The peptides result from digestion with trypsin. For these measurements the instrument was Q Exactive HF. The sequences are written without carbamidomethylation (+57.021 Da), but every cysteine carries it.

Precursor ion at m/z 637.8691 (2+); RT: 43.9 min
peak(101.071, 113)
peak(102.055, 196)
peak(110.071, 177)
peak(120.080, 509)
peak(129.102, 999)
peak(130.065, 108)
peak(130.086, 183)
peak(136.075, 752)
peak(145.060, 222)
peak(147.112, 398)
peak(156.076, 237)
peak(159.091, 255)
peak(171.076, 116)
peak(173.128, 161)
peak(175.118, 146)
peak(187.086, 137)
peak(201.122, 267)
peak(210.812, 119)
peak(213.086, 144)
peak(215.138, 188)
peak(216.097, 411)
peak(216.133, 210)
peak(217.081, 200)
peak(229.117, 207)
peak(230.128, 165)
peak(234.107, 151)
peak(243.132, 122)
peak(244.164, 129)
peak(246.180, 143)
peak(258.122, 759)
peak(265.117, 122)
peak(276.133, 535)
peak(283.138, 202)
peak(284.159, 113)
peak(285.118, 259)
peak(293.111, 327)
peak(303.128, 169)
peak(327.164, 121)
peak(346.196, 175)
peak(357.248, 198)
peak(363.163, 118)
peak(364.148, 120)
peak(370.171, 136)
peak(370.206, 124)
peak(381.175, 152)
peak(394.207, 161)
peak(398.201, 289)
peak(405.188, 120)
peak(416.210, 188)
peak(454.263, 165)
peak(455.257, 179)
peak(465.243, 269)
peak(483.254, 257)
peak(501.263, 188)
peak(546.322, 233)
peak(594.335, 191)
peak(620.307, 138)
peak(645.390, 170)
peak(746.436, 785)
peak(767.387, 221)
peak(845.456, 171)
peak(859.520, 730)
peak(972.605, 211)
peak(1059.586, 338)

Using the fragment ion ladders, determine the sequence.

The uncharged mass of the precursor at m/z 637.8691 (2+) is 1273.724 Da.

In the y series, reading runs from the C-terminus and begins at water plus a proton (19.018):
y1 147.112: +128.094 = K
y2 246.180: +99.068 = V
y? 546.322: +300.142 = a gap (could be H + Y, or N + W, in either order)
y? 645.390: +99.068 = V
y? 746.436: +101.046 = T
y? 859.520: +113.084 = L/I
y? 972.605: +113.085 = L/I
Spacing between the final y ion and MH+: 302.13 = unidentified residues

b series, N-terminal end first, starting from the mass of a proton (1.007):
b2 145.060: +144.053 = a gap (could be G + S, in either order)
b3 216.097: +71.037 = A
b4 303.128: +87.031 = S
b5 416.210: +113.082 = L/I

The steps fix <144.053>ASLLTV<300.142>VK, where a mass stands for residues that they leave open. Any L could be I.

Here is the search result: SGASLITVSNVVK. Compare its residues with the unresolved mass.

144.053 = SG (calculated 144.053)
300.142 = SNV (calculated 300.143)
Peptide mass: 1273.724 Da (calculated).

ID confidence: very high, 99%
Matched peaks: 129.102 y1-H2O | 130.086 y1-NH3 | 145.060 b2 | 147.112 y1 | 216.097 b3 | 246.180 y2 | 285.118 b4-H2O | 303.128 b4 | 398.201 b5-H2O | 416.210 b5 | 546.322 y5 | 645.390 y6 | 746.436 y7 | 859.520 y8 | 972.605 y9